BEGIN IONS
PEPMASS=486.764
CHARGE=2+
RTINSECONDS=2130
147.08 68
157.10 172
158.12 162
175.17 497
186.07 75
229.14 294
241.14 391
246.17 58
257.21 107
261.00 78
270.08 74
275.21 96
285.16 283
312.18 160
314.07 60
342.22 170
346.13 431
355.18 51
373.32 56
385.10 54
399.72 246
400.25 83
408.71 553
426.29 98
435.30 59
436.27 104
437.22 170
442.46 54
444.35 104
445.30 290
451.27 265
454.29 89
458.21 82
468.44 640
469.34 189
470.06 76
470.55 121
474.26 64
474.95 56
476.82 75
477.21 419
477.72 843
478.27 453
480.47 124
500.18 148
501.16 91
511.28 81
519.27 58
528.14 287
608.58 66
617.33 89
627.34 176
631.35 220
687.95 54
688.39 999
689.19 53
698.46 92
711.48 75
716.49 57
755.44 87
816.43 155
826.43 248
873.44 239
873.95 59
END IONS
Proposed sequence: VGQGWVAQK
Confidence: 99%
Modified residues: none; Elemental formula: C44H69N13O12; Explained intensity: 48%; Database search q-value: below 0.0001; Protein match: PGG domain-containing protein (AB1Y20_016345, A0AB34ICH5); Residues: 224-232; Organism: Prymnesium parvum; Measured neutral mass: 971.513 Da
Fragment ions:
147.08: y1 +K
275.21: y2 +Q
346.13: y3 +A
445.30: y4 +V
631.35: y5 +W
688.39: y6 +G
816.43: y7 +Q
408.71: y7^2+
873.44: y8 +G
437.22: y8^2+
157.10: b2 +VG
285.16: b3 +Q
342.22: b4 +G
528.14: b5 +W
627.34: b6 +V
698.46: b7 +A
826.43: b8 +Q
511.28: b5-NH3
257.21: a3 or y2-H2O
477.72: prec-H2O^2+

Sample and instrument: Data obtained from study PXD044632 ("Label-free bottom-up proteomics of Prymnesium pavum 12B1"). Source species: Prymnesium parvum. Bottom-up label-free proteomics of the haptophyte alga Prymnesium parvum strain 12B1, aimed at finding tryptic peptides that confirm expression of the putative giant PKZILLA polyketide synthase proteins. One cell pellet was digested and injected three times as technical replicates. Sample details: strain: 12B1; material: lyophilized cell pellet; extract: tryptic peptides (urea/SDS lysate). Peptides were produced with trypsin as the protease. The peptide ions were fragmented by CID; the mass spectrometer was Orbitrap Fusion. Fragments were measured at unit resolution, so match them within 0.5 m/z.